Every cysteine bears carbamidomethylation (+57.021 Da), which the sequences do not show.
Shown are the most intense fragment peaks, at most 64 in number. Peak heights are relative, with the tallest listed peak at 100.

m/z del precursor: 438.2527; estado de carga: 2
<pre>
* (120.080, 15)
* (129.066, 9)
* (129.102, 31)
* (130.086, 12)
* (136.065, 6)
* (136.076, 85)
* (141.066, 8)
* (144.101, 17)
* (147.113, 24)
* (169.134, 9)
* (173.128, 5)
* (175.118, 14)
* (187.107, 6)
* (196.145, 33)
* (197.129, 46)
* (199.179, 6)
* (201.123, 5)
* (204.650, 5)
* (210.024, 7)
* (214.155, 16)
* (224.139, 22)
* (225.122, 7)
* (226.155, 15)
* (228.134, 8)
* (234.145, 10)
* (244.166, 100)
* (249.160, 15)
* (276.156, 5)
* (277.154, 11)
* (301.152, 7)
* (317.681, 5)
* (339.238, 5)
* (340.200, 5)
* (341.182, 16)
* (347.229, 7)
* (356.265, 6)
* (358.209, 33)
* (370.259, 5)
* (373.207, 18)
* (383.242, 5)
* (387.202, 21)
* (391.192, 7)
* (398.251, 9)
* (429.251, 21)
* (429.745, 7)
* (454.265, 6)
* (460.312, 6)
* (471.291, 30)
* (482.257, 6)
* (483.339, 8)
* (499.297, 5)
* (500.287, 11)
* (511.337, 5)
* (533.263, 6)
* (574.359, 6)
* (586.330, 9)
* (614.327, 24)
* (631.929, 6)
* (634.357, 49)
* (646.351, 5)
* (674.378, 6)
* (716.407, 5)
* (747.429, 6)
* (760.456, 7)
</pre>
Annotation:
- 147.113: y1
- 244.166: y2
- 358.209: y3
- 471.291: y4
- 634.357: y5
- 317.681: y5++
- 129.102: y1-H2O
- 130.086: y1-NH3
- 226.155: y2-H2O
- 340.200: y3-H2O
- 341.182: y3-NH3
- 454.265: y4-NH3
- 224.139: b2-H2O
- 225.122: b2-NH3
- 387.202: b3-H2O
- 500.287: b4-H2O
- 614.327: b5-H2O
- 214.155: a2
- 429.251: p-H2O++
- 429.745: p-NH3++
- 228.134: int(LN)
- 249.160: int(LY-CO)
- 277.154: int(LY)
- 136.076: immonium Y
Suggested sequence: QLYLNPK (almost certain, 99%)
Modifications: none
Chemical formula: C41H66N10O11
Precursor error: -0.5 ppm
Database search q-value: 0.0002
Protein: Condensin complex subunit 1 (NCAPD2, Q15021)
Protein positions: 699-705
Neutral mass: 874.491 Da
Order taken from the database: Q1-L2

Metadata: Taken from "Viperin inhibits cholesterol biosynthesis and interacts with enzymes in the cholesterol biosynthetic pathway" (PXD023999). The sample was sourced from Homo sapiens. The sample: strain: HEK293T; material: cells; genotype: 3x-FLAG empty vector; treatment: anti-FLAG pull-down; extract: anti-FLAG immunoprecipitation. Proteolytic enzyme: trypsin. Instrument used: Orbitrap Fusion. Fragmentation used: HCD.